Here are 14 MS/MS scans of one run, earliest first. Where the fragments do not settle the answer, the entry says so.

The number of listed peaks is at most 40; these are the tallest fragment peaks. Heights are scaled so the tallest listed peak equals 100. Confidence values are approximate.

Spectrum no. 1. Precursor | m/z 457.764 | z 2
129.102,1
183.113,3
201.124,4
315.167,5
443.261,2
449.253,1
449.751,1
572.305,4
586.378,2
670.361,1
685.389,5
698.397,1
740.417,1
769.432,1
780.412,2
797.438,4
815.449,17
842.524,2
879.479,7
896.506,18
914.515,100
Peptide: QAERVRGV (90%)
Mods: none
Fragment assignments: 449.25 = prec-NH3++ | 586.38 = y5 | 698.40 = y6-NH3 | 740.42 = b6 | 769.43 = y7-NH3 | 780.41 = b7-NH3 | 797.44 = b7 | 914.52 = prec

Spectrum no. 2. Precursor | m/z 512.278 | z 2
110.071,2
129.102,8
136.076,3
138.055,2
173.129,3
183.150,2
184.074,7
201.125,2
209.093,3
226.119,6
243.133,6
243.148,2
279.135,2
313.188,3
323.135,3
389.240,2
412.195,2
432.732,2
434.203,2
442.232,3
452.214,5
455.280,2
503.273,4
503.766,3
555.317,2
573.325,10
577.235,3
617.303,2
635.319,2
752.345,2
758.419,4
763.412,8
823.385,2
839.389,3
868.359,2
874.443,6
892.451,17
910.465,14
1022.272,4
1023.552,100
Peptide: [-17.0265]-QPNKPSKEL (95%)
Mods: cyclisation to pyroglutamate on the N-terminus
Fragment assignments: 209.09 = b2 | 226.12 = b4++ | 243.13 = y2-H2O | 313.19 = int(KPS) | 323.14 = b3 | 389.24 = y3 | 434.20 = b4-NH3 | 442.23 = int(PSKE) | 503.27 = prec-H2O++ | 503.77 = prec-NH3++ | 555.32 = y5-H2O | 573.33 = y5 | 617.30 = b6-H2O | 635.32 = b6 | 763.41 = b7 | 874.44 = b8-H2O | 892.45 = b8 | 1023.55 = prec

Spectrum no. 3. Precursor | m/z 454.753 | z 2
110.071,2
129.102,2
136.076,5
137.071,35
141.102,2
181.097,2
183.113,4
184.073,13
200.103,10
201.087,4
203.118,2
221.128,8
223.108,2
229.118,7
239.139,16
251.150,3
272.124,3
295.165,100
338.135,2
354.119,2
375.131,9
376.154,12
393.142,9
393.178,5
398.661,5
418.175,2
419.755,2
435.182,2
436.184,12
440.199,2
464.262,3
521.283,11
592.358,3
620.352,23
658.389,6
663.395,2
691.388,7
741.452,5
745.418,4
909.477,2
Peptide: HLNVGVAQA (95%)
Mods: none
Fragment assignments: 110.07 = imm H | 200.10 = y2-H2O | 201.09 = y2-NH3 | 251.15 = b2 | 272.12 = y3-NH3 | 464.26 = b4 | 521.28 = b5 | 592.36 = a6 | 620.35 = b6 | 663.40 = a7 | 691.39 = b7

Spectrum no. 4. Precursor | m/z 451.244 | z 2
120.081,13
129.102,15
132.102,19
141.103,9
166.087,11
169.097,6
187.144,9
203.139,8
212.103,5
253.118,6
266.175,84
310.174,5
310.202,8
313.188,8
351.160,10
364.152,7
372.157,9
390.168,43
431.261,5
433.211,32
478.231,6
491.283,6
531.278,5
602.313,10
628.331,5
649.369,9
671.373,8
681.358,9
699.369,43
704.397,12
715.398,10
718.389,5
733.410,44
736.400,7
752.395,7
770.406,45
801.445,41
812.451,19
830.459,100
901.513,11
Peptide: KPPTPGASF (70%); alternatively none of these (30%)
Fragment assignments: 120.08 = imm F | 166.09 = y1 | 253.12 = y2 | 478.23 = y5 | 649.37 = b7 | 718.39 = b8-H2O | 736.40 = b8

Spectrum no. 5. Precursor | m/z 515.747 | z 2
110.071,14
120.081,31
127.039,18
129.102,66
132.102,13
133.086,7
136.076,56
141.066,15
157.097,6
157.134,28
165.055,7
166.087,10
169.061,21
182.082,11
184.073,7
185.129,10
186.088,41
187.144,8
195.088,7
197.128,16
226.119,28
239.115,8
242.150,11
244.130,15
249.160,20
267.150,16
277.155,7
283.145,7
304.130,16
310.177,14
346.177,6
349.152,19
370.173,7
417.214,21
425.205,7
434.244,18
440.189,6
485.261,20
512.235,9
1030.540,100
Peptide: ANYIGSDKY (98%)
Mods: none
Fragment assignments: 136.08 = imm Y | 169.06 = b2-NH3 | 182.08 = y1 | 186.09 = b2 | 310.18 = y2 | 349.15 = b3 | 425.21 = y3 | 512.24 = y4

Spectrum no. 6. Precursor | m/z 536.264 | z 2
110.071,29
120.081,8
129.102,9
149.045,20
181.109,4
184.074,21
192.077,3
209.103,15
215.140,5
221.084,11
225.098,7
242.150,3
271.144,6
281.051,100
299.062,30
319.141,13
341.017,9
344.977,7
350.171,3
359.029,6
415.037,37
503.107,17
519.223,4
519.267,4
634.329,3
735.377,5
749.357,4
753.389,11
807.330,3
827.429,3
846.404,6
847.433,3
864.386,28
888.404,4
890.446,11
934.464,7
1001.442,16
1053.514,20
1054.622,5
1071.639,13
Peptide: HSSNLTLHY (85%); alternatively none of these (15%)
Mods: none
Fragment assignments: 110.07 = imm H | 225.10 = b2 | 319.14 = y2 | 735.38 = b7-H2O | 753.39 = b7 | 847.43 = y7 | 890.45 = b8 | 934.46 = y8

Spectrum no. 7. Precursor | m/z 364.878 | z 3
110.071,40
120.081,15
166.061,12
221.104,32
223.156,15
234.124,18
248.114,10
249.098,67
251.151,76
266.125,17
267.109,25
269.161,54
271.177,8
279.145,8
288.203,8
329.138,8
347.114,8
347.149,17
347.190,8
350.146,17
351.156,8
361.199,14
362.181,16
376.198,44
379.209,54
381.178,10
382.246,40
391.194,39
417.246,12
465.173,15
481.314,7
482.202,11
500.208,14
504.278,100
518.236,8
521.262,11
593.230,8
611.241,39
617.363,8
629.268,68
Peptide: QHLPLSERI (99%)
Mods: none
Fragment assignments: 110.07 = imm H | 248.11 = b2-H2O | 249.10 = b2-NH3 | 266.13 = b2 | 271.18 = y2-NH3 | 288.20 = y2 | 361.20 = b3-H2O | 362.18 = b3-NH3 | 379.21 = b3 | 417.25 = y3 | 504.28 = y4 | 617.36 = y5

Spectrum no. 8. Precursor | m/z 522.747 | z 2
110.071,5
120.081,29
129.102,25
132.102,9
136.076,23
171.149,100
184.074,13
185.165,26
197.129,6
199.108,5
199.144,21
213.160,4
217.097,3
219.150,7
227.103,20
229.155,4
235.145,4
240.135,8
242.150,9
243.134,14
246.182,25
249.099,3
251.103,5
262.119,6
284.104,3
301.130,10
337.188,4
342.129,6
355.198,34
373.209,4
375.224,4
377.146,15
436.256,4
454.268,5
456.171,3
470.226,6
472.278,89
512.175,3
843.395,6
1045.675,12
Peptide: none found

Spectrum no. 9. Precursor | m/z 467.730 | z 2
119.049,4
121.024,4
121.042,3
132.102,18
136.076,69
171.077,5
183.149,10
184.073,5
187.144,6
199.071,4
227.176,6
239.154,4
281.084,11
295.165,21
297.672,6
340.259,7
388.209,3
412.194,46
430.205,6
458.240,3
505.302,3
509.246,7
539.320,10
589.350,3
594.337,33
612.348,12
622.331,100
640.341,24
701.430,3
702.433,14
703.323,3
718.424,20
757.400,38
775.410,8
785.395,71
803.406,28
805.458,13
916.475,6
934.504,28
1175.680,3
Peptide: no peptide assigned

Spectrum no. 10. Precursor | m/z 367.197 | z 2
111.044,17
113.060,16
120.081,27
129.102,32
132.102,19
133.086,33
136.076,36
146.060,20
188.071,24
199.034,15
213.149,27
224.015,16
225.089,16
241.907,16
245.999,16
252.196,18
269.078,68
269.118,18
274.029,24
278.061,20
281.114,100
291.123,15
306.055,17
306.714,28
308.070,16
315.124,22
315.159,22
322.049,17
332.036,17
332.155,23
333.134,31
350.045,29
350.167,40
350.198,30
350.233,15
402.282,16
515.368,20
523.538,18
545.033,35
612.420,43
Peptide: unassigned

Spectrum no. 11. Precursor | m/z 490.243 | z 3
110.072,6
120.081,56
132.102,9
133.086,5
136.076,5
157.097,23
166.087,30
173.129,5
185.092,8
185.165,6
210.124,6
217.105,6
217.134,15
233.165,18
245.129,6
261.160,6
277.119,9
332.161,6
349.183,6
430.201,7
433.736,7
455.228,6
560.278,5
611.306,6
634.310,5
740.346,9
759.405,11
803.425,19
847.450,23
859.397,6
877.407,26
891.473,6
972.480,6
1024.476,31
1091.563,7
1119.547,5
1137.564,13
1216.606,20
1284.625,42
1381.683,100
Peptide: SPFIFHEKTSEF (99%)
Mods: none
Fragment assignments: 110.07 = imm H | 120.08 = imm F | 157.10 = a2 | 166.09 = y1 | 185.09 = b2 | 217.13 = int(PF-CO) | 233.17 = int(FI-CO) | 245.13 = int(PF) | 261.16 = int(FI) | 277.12 = y2-H2O | 332.16 = b3 | 430.20 = y7-H2O++ | 560.28 = y9-H2O++ | 611.31 = y5 | 634.31 = y10-NH3++ | 740.35 = y6 | 859.40 = y7-H2O | 877.41 = y7 | 1024.48 = y8 | 1119.55 = y9-H2O | 1137.56 = y9 | 1284.63 = y10 | 1381.68 = y11

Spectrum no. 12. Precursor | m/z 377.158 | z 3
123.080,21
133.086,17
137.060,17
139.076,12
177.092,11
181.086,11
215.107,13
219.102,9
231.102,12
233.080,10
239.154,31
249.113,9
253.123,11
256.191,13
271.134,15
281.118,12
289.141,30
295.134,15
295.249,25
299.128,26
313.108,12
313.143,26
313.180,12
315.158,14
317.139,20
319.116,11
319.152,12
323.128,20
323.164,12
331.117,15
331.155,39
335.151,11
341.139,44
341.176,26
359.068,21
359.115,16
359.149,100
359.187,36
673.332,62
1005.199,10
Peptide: no reliable match

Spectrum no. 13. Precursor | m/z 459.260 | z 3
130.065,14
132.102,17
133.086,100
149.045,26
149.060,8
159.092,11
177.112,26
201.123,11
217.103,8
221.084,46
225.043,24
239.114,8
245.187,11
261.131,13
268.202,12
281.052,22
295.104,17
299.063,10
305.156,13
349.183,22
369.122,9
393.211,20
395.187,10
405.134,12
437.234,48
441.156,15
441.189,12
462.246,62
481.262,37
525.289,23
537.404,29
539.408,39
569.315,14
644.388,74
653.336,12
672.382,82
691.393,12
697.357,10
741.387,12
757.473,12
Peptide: no confident match

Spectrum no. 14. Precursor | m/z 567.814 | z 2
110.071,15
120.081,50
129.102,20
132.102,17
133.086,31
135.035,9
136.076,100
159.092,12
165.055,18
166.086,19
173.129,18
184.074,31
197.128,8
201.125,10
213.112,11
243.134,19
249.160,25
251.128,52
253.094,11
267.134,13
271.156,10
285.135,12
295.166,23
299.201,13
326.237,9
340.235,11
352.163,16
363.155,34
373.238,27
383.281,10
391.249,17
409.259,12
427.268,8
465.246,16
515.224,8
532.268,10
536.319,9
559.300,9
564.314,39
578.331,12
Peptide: VHDLVLYLY (65%); alternatively none of these (35%)
Fragment assignments: 110.07 = imm H | 136.08 = imm Y | 295.17 = y2 | 352.16 = b3 | 465.25 = b4 | 536.32 = a5 | 559.30 = prec-NH3++ | 564.31 = b5

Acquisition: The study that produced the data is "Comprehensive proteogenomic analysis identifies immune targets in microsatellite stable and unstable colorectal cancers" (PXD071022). The analysed material came from Homo sapiens. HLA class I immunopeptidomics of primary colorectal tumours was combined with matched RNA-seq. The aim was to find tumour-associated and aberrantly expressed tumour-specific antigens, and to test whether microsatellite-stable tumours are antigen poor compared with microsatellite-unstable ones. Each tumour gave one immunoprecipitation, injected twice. Recorded for this sample: material: primary tumor tissue (colon); clinical group: colorectal adenocarcinoma; extract: HLA class I peptides (W6/32 immunoprecipitation). Peptides analyzed as is, no protease digest. Run on Orbitrap Ascend.